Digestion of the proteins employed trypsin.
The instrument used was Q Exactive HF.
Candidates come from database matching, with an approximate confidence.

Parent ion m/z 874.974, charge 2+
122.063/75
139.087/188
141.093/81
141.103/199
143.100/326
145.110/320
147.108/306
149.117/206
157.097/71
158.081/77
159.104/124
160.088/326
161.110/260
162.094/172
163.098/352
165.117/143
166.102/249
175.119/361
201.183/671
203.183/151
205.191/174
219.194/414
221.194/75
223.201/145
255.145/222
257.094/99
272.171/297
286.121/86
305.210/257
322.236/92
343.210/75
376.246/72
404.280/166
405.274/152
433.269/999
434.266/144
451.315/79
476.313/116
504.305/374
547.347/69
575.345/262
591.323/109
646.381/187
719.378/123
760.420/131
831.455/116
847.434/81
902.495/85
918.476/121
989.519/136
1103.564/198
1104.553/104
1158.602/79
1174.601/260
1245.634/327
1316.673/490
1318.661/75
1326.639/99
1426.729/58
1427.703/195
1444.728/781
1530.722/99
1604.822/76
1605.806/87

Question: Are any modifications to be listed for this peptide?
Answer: Yes. Present: an iTRAQ 8-plex tag on the N-terminus.

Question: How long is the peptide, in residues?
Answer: 15 residues.

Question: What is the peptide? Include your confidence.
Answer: [iTRAQ8plex]-QAAANAAQGAFTAPR
Match probability: 0.99

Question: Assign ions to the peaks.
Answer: 175.12 y1; 255.15 y2-NH3; 272.17 y2; 305.21 whole tag; 343.21 y3; 405.27 a1; 433.27 b1; 476.31 a2; 504.31 b2; 547.35 a3; 575.35 b3; 591.32 y5; 646.38 b4; 719.38 y7; 760.42 b5; 831.46 b6; 847.43 y8; 902.50 b7; 918.48 y9; 989.52 y10; 1103.56 y11; 1158.60 b10; 1174.60 y12; 1245.63 y13; 1316.67 y14

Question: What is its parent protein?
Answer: Secretory carrier-associated membrane protein (A0A3Q1H4D8), residues 324 to 338.

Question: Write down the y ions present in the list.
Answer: y1, y2, y3, y5, y7, y8, y9, y10, y11, y12, y13 and y14.

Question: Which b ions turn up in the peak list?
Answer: b1, b2, b3, b4, b5, b6, b7 and b10.

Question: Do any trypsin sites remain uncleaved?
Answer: None.